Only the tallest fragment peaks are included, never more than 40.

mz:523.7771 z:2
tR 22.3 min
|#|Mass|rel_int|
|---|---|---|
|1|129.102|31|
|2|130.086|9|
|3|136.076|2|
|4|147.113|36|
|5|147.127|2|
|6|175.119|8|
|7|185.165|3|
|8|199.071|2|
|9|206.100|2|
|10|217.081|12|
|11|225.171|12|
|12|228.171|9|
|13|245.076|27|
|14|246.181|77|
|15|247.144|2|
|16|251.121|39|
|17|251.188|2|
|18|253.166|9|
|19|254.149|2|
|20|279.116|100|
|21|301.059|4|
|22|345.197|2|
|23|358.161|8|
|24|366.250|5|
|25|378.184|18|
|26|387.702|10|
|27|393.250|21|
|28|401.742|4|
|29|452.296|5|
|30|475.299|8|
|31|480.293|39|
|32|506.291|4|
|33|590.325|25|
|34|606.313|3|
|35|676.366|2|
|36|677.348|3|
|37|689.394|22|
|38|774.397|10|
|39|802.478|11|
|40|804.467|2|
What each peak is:
245.076 → b2
590.325 → y5
689.394 → y6
217.081 → a2
802.478 → y7
175.119 → y1
358.161 → b3
475.299 → y4
401.742 → y7^2
345.197 → y6^2
Proposed sequence: DELVDATKR (near certain, 99%)
PTMs: none | Elemental formula: C43H75N13O17 | Theoretical neutral mass: 1045.5404 Da | Intensity explained: 21% | Backbone bonds with an ion: 5 of 8 | Organism: Dicentrarchus labrax | Observed mass: 1045.540 Da | Residues whose order the peaks leave open: D1-E2, A6-K8

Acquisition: Source species: Dicentrarchus labrax. Recorded for this sample: material: blood serum. The digesting enzyme was trypsin. Measurements were performed with Orbitrap Exploris 480 as the instrument.